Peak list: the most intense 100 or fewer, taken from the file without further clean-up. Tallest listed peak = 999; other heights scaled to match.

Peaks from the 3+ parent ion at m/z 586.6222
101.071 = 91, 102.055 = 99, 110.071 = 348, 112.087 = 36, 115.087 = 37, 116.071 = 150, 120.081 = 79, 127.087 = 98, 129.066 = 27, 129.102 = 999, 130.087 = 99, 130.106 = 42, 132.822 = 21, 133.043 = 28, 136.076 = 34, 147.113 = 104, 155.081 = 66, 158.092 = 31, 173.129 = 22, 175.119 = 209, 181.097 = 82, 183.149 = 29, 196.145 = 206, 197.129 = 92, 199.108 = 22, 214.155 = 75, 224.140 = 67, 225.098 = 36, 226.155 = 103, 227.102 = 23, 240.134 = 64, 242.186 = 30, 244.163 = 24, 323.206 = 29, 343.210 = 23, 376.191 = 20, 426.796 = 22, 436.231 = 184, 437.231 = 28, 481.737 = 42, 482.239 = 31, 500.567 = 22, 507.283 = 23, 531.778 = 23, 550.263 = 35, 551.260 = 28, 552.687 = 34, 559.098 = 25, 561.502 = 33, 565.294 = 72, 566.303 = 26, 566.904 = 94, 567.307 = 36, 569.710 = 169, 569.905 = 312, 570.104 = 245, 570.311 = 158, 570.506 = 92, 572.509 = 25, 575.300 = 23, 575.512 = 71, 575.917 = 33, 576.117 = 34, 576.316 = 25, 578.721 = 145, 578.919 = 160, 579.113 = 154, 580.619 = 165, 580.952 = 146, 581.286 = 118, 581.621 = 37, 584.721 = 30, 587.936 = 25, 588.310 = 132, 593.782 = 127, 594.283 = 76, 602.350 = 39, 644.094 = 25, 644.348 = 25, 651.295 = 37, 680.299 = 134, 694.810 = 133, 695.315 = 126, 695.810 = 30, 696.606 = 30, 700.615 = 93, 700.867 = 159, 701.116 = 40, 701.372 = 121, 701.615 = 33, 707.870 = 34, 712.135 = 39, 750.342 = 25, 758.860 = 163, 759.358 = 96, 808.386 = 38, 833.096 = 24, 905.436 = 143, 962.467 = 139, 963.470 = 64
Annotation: 175.119 [y(1)], 436.231 [y(4)], 680.299 [y(6)], 808.386 [y(7)], 905.436 [y(8)], 962.467 [y(9)], 481.737 [y(9)^2+], 550.263 [y(10)^2+], 593.782 [y(11)^2+], 651.295 [y(12)^2+], 694.810 [y(13)^2+], 758.860 [y(14)^2+], 158.092 [y(1)-NH3], 750.342 [y(14)-NH3^2+], 224.140 [b(2)-H2O], 101.071 [a(1)], 214.155 [a(2)], 580.619 [p-H2O^3+], 102.055 [immonium E], 110.071 [immonium H], 112.087 [immonium R-NH3], 120.081 [immonium F], 437.231 [y(4) isotope], 482.239 [y(9)^2+ isotope], 580.952 [p-H2O^3+ isotope], 581.286 [p-H2O^3+ 2nd isotope], 581.621 [p-H2O^3+ 3rd isotope], 594.283 [y(11)^2+ isotope], 695.315 [y(13)^2+ isotope], 759.358 [y(14)^2+ isotope], 963.470 [y(9) isotope]
Top hit: QLKSDSHGPKEDGGFR
Estimated probability: 99%
Molecular formula: C74H116N24O26 | Intensity explained: 36% | Bond coverage: 11 of 15 | From protein: Cytoskeleton-associated protein 4 (CKAP4, Q07065) | Position in protein: 379-394 | Organism: Homo sapiens

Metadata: The material is from Homo sapiens. Enzymatic digestion was performed using trypsin. Acquired with HCD fragmentation.